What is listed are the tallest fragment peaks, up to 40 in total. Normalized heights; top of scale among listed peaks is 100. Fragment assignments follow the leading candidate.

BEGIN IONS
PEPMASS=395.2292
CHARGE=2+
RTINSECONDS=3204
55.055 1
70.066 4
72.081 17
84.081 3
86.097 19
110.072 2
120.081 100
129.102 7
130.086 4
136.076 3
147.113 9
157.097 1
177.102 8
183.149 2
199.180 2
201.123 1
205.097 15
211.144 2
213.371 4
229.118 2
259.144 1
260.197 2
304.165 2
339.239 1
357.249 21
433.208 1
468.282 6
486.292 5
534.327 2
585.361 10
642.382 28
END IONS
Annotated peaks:
- 147.113: y1
- 260.197: y2
- 357.249: y3
- 486.292: y4
- 585.361: y5
- 642.382: y6
- 205.097: b2
- 304.165: b3
- 433.208: b4
- 129.102: y1-H2O
- 130.086: y1-NH3
- 339.239: y3-H2O
- 468.282: y4-H2O
- 177.102: a2
- 157.097: int GV
- 183.149: int PL-CO
- 201.123: int VE-CO
- 211.144: int PL
- 229.118: int VE
- 70.066: imm P
- 72.081: imm V
- 84.081: imm K-NH3
- 86.097: imm L/I
- 120.081: imm F
Putative peptide: FGVEPLK (prob. 99%)
Modified residues: none | Molecular formula: C38H60N8O10 | Theoretical neutral mass: 788.4432 Da | Bonds covered: 6 of 6 | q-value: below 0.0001 | Species: Cryptococcus neoformans | Measured neutral mass: 788.444 Da

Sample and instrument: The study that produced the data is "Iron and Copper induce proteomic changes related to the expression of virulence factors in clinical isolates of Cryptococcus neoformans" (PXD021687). Species of origin: Cryptococcus neoformans VNI. The sample: strain: clinical isolate 2807 (VNI); material: cytoplasmic protein extract of yeast cells; medium: minimal medium. Digest: trypsin. The peptides were measured on Q Exactive HF.